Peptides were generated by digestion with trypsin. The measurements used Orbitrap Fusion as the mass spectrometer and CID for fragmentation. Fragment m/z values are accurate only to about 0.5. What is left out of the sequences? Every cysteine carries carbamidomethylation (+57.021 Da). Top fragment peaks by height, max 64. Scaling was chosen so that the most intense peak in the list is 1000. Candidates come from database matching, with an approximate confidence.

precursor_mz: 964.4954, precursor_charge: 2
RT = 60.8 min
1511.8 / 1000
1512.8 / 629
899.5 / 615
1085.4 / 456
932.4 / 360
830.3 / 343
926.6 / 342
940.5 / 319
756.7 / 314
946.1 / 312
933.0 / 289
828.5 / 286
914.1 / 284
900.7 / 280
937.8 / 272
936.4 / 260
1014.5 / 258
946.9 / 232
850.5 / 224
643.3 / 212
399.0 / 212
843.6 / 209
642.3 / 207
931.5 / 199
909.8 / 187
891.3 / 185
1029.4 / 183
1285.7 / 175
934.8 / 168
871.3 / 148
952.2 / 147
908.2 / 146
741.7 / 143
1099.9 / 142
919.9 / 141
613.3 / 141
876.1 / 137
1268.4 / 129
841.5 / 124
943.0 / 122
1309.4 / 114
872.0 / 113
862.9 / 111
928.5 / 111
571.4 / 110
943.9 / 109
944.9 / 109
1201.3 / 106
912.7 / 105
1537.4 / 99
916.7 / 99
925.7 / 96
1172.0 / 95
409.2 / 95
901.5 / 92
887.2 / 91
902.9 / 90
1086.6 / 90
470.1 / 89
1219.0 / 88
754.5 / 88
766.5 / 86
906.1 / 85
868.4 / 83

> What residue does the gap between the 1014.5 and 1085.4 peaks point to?
It works out to 70.9, which fits alanine (A) (residue mass 71.0).

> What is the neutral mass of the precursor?
The calculation (m/z − 1.00728) × 2 returns 1926.976 Da.

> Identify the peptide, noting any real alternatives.
* APTFPESIADGTVATWHK (99%)

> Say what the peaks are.
y3 = 470.1 | y4 = 571.4 | y5 = 642.3 | b6 = 643.3 | y14^2 = 756.7 | y15^2 = 830.3 | b8 = 843.6 | y8 = 899.5 | y8 isotope = 900.7 | y9 = 1014.5 | b10 = 1029.4 | y10 = 1085.4 | y12 = 1285.7 | y14 = 1511.8 | y14 isotope = 1512.8